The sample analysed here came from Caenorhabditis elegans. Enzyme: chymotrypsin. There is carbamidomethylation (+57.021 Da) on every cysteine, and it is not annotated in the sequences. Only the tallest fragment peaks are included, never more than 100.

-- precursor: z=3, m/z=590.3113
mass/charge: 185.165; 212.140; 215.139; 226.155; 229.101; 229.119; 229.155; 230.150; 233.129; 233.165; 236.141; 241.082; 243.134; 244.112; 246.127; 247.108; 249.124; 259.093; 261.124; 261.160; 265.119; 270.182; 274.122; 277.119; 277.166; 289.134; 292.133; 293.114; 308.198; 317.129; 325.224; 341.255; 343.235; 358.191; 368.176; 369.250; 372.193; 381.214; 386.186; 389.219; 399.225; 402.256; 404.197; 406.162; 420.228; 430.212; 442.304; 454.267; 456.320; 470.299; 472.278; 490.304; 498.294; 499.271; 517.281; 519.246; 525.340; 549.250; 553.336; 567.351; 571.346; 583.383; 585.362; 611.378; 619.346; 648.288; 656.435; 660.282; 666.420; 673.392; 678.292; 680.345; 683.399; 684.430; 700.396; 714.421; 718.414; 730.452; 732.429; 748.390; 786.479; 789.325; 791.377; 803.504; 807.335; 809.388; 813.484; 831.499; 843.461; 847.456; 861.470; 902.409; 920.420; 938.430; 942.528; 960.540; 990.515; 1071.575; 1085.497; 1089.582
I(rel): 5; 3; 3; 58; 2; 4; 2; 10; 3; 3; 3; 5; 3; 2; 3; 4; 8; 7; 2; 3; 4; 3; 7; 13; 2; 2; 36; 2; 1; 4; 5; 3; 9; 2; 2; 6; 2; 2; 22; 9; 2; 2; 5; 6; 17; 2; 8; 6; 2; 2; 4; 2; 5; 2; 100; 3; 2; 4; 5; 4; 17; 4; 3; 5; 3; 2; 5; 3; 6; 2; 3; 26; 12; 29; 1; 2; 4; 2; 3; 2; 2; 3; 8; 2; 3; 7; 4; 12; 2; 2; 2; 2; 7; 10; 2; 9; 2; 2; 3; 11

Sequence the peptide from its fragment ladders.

The neutral mass calculated from the precursor m/z 590.3113 and charge 3+ is 1767.912 Da.

y series, read from the C-terminus, starting from water plus a proton (19.018):
y2 292.133: +273.115 = a gap consistent with C(+57.02) + L/I, or S + W
y3 420.228: +128.095 = K
y4 517.281: +97.053 = P
y5 680.345: +163.064 = Y
y6 809.388: +129.043 = E
y7 938.430: +129.042 = E
y8 1085.497: +147.067 = F
From the final y ion to the whole peptide (MH+): 683.42 = an open gap

Here is the b series, read from the N-terminus and starting from a proton (1.007):
b2 230.150: +229.143 = a gap consistent with K + T
b3 343.235: +113.085 = L/I
b4 442.304: +99.069 = V
b5 571.346: +129.042 = E
b6 684.430: +113.084 = L/I
b7 831.499: +147.069 = F
b8 960.540: +129.041 = E
b9 1089.582: +129.042 = E

Sequence with mass gaps: [229.143 Da]LVELFEEYPK[273.115 Da]. Leu and Ile weigh the same, so both are written L.

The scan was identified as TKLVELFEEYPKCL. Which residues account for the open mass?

229.143 Da is TK, whose residues add up to 229.143.
273.115 Da is C(+57.02)L, whose residues add up to 273.115.
Calculated mass 1767.912 Da; observed 1767.912 Da.

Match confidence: 99%
Matched peaks:
212.140: b2-H2O+
215.139: EL-CO internal
226.155: PK internal
229.119: VE internal
230.150: b2+
233.129: YP-CO internal
233.165: LF-CO internal
241.082: EE-H2O internal
243.134: EL internal
249.124: FE-CO internal
259.093: EE internal
261.124: YP internal
261.160: LF internal
265.119: EY-CO internal
274.122: y2-H2O+
277.119: FE internal
289.134: KC internal
292.133: y2+
293.114: EY internal
325.224: b3-H2O+
341.255: KLV internal
343.235: b3+
386.186: PKC internal
389.219: YPK internal
406.162: FEE internal
420.228: y3+
442.304: b4+
470.299: KLVE internal
499.271: y4-H2O+
517.281: y4+
519.246: ELFE internal
549.250: YPKC internal
553.336: b5-H2O+
571.346: b5+
656.435: a6+
666.420: b6-H2O+
680.345: y5+
684.430: b6+
791.377: y6-H2O+
803.504: a7+
809.388: y6+
813.484: b7-H2O+
831.499: b7+
920.420: y7-H2O+
938.430: y7+
942.528: b8-H2O+
960.540: b8+
1071.575: b9-H2O+
1085.497: y8+
1089.582: b9+